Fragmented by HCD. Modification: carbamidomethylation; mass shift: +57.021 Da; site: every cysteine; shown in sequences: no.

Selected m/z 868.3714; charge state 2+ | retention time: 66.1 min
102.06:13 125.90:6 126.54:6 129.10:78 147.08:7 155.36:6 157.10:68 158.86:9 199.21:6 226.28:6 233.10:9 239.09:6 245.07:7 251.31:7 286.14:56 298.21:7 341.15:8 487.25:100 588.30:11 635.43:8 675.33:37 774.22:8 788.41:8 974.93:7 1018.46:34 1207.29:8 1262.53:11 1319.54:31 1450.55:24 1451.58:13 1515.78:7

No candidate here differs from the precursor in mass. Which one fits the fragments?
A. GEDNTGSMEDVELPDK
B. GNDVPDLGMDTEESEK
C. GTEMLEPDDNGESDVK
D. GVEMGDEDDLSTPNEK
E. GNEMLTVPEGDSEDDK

D; GVEMGDEDDLSTPNEK.

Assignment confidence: 99%
Annotated peaks: Imm-E = 102.06, a2 = 129.10, b2 = 157.10, int DE = 245.07, b3 = 286.14, int PNE = 341.15, y4 = 487.25, y5 = 588.30, y6 = 675.33, y7 = 788.41, y9 = 1018.46, y11 = 1262.53, y12 = 1319.54